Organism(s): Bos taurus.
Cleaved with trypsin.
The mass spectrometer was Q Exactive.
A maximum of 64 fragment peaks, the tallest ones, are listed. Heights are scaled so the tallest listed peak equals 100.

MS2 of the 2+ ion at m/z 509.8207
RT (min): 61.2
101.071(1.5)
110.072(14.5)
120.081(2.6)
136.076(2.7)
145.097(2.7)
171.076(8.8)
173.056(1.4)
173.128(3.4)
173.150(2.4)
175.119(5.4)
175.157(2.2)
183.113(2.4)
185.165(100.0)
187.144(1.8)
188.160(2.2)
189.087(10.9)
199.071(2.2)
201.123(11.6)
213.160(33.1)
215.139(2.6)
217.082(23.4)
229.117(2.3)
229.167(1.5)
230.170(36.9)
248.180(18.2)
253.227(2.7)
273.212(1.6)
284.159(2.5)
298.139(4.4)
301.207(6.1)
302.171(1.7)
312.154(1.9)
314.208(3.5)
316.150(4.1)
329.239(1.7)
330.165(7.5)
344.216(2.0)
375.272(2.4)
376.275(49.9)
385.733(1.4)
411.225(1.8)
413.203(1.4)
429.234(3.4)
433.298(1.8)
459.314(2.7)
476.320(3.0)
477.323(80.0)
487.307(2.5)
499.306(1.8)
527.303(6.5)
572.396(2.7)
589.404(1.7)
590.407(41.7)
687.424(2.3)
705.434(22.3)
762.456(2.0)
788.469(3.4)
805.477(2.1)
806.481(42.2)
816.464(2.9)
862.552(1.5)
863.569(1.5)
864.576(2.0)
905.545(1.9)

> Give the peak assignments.
376.28 (y1) | 477.32 (y2) | 590.41 (y3) | 705.43 (y4) | 806.48 (y5) | 905.55 (y6) | 213.16 (b2) | 314.21 (b3) | 429.23 (b4) | 459.31 (y2-H2O) | 572.40 (y3-H2O) | 687.42 (y4-H2O) | 344.22 (y4-H2O++) | 788.47 (y5-H2O) | 411.23 (b4-H2O) | 185.17 (a2) | 173.13 (internal VT-CO) | 183.11 (internal VT-H2O) | 187.14 (internal LT-CO) | 189.09 (internal TD-CO) | 199.07 (internal TD-H2O) | 201.12 (internal VT) | 215.14 (internal LT) | 217.08 (internal TD) | 229.12 (internal DL) | 298.14 (internal VTD-H2O) | 312.15 (internal TDL-H2O) | 316.15 (internal VTD) | 330.17 (internal TDL) | 230.17 (intact tag)

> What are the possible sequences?
LVTDLTK[TMT6plex] (prob. 99%)

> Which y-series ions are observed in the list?
y1, y2, y3, y4, y5 and y6.

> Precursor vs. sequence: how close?
By calculation the m/z is 509.8209, which means an error of -0.4 ppm.